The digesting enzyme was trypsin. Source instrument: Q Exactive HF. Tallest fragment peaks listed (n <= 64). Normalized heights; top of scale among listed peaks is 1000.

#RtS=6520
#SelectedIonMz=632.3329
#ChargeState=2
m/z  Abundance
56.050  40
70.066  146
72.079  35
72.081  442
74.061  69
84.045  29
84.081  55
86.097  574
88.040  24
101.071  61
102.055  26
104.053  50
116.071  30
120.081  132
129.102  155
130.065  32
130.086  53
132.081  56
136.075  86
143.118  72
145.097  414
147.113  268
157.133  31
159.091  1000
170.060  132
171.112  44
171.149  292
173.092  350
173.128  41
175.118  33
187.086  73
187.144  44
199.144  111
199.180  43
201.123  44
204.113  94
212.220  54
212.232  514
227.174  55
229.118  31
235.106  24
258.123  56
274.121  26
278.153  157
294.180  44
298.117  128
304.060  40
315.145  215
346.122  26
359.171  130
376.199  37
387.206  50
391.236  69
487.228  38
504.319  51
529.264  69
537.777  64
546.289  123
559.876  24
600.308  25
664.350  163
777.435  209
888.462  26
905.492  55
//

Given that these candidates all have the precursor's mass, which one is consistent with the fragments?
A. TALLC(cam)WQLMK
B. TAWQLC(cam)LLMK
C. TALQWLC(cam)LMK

B; TAWQLC(cam)LLMK. Matches (b and y ions) = 5 for A, 12 for B and 7 for C.

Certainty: confident, 99%
Identified fragments:
74.061  a1
84.045  imm Q-NH3
84.081  imm K-NH3
86.097  imm L/I
101.071  imm Q
104.053  imm M
129.102  y1-H2O
130.086  y1-NH3
145.097  a2
147.113  y1
159.091  imm W
173.092  b2
199.180  int(LL-CO)
227.174  int(LL)
258.123  int(AW)
274.121  int(LC(cam))
278.153  y2
315.145  int(WQ)
359.171  b3
387.206  int(LC(cam)L)
391.236  y3
487.228  b4
504.319  y4
537.777  y8-NH3^2+
546.289  y8^2+
600.308  b5
664.350  y5
777.435  y6
888.462  y7-NH3
905.492  y7